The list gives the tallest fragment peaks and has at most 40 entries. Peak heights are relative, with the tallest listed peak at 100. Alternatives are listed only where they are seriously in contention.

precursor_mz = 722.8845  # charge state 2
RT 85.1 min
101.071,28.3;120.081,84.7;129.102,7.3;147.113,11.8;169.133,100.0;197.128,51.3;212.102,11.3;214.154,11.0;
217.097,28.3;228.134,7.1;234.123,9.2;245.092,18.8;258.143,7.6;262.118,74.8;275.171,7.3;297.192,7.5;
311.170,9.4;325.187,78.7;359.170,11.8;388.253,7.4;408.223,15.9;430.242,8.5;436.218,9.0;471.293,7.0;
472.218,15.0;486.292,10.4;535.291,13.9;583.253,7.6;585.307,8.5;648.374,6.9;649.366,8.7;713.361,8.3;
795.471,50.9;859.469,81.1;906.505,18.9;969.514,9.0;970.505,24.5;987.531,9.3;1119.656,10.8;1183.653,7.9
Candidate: FNPVQPNIM(ox)LQK [almost certain]
Mods: oxidation on M9; Elemental formula: C65H105N17O18S; Theoretical neutral mass: 1443.7544 Da; Intensity explained: 87%; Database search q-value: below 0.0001; Measured neutral mass: 1443.754 Da
Fragment ions: imm Q at 101.071, imm F at 120.081, y1-H2O at 129.102, y1 at 147.113, int PV-CO at 169.133, int PV at 197.128, int NP at 212.102, int VQ at 228.134, a2 at 234.123, b2-NH3 at 245.092, y2-NH3 at 258.143, b2 at 262.118, y2 at 275.171, int NPV at 311.170, int PVQ at 325.187, b3 at 359.170, y3 at 388.253, y7 2+ at 430.242, y4-CH4SO at 471.293, int PNIM(ox) at 472.218, y4 at 535.291, int PNIM(ox)L at 585.307, y5 at 648.374, int PVQPNI at 649.366, int PNIM(ox)LQ at 713.361, y7-CH4SO at 795.471, y7 at 859.469, y8-NH3 at 970.505, y8 at 987.531, y10-CH4SO at 1119.656, y10 at 1183.653

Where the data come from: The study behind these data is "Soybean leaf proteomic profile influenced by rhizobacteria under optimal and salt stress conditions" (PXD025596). The biological material was derived from Glycine max. Protease used: trypsin. Recorded on Q Exactive HF.